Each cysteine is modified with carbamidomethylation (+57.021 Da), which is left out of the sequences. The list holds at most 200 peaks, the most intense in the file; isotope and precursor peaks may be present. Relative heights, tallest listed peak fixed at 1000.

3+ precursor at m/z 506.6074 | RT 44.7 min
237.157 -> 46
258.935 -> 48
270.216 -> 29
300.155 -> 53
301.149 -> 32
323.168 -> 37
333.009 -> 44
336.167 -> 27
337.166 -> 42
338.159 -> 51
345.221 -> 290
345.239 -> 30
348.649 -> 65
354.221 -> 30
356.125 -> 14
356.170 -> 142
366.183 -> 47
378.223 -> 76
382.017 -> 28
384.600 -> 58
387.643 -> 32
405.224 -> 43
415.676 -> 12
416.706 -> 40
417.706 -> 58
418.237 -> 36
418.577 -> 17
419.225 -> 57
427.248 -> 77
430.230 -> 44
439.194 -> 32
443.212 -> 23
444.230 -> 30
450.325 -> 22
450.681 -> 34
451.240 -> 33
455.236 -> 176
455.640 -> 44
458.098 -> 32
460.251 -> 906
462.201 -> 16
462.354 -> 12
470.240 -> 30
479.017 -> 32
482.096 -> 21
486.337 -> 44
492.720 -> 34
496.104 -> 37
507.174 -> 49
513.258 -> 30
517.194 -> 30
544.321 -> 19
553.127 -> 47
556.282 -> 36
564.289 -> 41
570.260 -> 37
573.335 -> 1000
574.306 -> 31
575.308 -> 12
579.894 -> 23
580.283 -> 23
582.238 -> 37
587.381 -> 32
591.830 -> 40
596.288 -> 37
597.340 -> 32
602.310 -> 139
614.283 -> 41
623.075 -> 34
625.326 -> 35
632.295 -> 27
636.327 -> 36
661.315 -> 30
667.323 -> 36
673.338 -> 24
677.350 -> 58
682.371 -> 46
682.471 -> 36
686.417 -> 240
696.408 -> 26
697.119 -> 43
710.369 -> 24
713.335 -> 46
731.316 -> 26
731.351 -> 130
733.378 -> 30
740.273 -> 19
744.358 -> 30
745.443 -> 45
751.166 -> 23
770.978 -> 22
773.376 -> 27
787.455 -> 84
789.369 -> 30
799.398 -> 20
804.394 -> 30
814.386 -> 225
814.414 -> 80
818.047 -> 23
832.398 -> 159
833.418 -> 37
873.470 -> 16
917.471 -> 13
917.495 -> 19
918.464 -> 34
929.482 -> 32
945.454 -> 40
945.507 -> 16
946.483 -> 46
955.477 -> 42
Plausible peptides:
#1 FAHVFETLLDAVR (confidence 99%)
Precursor mass error: -2.3 ppm
Bonds covered: 8 of 12
Protein: Chemotaxis protein CheA (cheAI, A0A0H3C5E9)
Location: 64-76
Organism: Caulobacter vibrioides
Precursor neutral mass: 1516.800 Da
Order taken from the database: F1-H3, A11-R13
Ion assignments:
ion	m/z
y5	573.335
y4	460.251
y3	345.221
y6	686.417
b7-H2O	814.386
b4	455.236
b7	832.398
b3	356.170
b5	602.310
b6	731.351
y7	787.455
a4	427.248
y12-NH3²⁺	677.350
internal LDA	300.155
b3-H2O	338.159
b6²⁺	366.183
b6-H2O	713.335
b7²⁺	416.706

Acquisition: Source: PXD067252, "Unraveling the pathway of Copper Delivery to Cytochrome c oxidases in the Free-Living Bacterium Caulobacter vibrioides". The specimen is from Caulobacter vibrioides NA1000. Recorded for this sample: strain: NA1000; material: whole cells. The proteins had been digested by trypsin. Recorded on timsTOF Pro.